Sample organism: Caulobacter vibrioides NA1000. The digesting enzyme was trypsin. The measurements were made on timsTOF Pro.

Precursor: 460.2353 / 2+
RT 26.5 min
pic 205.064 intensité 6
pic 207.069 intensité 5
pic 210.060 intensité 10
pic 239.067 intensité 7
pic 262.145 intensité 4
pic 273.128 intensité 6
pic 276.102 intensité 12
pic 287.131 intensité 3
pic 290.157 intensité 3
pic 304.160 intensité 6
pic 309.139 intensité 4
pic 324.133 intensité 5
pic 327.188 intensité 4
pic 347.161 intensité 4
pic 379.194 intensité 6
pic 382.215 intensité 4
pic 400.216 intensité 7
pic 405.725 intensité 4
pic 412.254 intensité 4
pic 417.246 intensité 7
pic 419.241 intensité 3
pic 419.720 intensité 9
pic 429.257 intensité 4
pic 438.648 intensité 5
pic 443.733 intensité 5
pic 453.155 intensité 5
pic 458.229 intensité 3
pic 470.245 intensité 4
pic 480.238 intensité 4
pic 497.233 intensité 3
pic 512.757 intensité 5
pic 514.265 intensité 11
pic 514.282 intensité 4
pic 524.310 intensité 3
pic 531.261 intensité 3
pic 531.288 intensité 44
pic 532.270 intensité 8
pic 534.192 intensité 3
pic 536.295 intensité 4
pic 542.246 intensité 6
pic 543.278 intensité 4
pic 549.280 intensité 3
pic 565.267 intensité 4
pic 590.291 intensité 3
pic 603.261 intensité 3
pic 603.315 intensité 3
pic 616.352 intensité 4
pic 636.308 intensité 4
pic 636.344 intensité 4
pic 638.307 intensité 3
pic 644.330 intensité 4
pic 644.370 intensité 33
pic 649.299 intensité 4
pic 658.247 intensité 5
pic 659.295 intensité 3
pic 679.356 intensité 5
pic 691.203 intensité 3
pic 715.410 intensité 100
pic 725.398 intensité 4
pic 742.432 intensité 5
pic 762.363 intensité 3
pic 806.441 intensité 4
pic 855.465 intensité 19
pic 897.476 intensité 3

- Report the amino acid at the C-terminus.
  Arginine [R].

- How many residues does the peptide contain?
  Residues: 8.

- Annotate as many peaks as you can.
  y(6)+ (715.410) | y(4)+ (531.288) | y(5)+ (644.370) | b(3)+ (276.102) | y(4)-NH3+ (514.265) | y(3)+ (417.246) | y(3)-NH3+ (400.216) | y(2)+ (304.160) | b(2)+ (205.064) | internal-ALNL (412.254) | y(2)-NH3+ (287.131)

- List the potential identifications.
  * GM(+15.99)ALNLER [99%]

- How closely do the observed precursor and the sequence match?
  The theoretical m/z is 460.2369, which gives an error of -3.5 ppm.